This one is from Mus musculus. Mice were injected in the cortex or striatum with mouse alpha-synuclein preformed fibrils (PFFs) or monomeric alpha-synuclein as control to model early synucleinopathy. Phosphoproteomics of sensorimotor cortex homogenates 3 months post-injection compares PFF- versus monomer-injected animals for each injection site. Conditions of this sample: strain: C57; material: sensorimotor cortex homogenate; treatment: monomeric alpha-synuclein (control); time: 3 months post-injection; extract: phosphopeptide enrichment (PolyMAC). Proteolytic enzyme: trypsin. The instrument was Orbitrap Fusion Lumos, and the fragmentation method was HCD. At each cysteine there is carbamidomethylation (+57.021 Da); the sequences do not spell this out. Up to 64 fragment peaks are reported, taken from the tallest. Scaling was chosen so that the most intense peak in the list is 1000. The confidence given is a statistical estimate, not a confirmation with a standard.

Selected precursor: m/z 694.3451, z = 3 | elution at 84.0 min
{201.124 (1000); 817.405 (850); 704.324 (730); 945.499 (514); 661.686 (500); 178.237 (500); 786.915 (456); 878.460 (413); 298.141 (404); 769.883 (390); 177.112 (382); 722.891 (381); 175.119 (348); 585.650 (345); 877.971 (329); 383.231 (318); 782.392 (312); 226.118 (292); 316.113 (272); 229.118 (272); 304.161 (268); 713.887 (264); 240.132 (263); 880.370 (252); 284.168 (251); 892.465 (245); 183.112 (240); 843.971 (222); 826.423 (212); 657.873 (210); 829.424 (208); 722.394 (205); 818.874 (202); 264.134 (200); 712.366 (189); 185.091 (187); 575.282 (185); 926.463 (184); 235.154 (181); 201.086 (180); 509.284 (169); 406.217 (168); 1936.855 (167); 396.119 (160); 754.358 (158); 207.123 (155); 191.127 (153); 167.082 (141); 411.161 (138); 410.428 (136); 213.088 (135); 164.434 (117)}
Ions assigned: y1 (175.119), y2 (304.161), y5 (575.282), y6 (704.324), y7 (817.405), y8 (945.499), y11++ (657.873), y12++ (722.394), y13++ (786.915), b2 (229.118), b3 (396.119), b7 (880.370), y12-NH3++ (713.887), y15-H3PO4++ (877.971), b3-H3PO4 (298.141), b7-H3PO4 (782.392), a2 (201.124), precursor-H3PO4+++ (661.686), EA internal (201.086)
Sequence: DLS[Phospho]LEEIQKKLEAAEER 0.99
Error: +2.2 ppm
Explained intensity: 49%
Cleavages seen: 12 of 16